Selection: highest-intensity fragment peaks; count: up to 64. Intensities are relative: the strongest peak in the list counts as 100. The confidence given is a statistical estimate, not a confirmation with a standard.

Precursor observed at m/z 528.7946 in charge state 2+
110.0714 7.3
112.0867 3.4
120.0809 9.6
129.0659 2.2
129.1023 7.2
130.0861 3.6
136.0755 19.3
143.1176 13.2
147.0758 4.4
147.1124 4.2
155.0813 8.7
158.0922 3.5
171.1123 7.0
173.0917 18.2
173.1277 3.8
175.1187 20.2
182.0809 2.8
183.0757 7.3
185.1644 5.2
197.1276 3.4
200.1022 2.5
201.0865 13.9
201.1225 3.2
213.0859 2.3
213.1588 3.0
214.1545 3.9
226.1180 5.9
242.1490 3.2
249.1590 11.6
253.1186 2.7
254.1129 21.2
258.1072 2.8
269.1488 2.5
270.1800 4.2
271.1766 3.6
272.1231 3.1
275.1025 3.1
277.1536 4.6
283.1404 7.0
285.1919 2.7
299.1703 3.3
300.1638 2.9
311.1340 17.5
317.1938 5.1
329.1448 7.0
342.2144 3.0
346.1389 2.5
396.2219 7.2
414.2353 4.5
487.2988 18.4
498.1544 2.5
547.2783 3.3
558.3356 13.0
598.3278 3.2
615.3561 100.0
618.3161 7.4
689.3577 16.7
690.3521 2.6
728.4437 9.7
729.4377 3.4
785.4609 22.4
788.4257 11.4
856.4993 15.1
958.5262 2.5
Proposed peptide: EAAGIGAGLAAR
How sure: 99%
Molecular formula: C44H77N15O15
Theoretical neutral mass: 1055.5724 Da
Error: +2.2 ppm
Backbone bonds with an ion: 8 of 11
Neutral mass: 1055.575 Da
Order taken from the database: E1-A2, G8-L9
Fragment ions:
  175.12 y1
  317.19 y3
  487.30 y5
  558.34 y6
  615.36 y7
  728.44 y8
  785.46 y9
  856.50 y10
  201.09 b2
  272.12 b3
  329.14 b4
  158.09 y1-NH3
  300.16 y3-NH3
  598.33 y7-NH3
  183.08 b2-H2O
  254.11 b3-H2O
  311.13 b4-H2O
  173.09 a2
  129.07 internal AG
  143.12 internal GI-CO
  171.11 internal GI
  200.10 internal AAG
  242.15 internal AGI
  299.17 internal AGIG
  112.09 immonium R-NH3

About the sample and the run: Proteolytic enzyme: trypsin. Mass spectrometer: Q Exactive. Fragmentation method: HCD.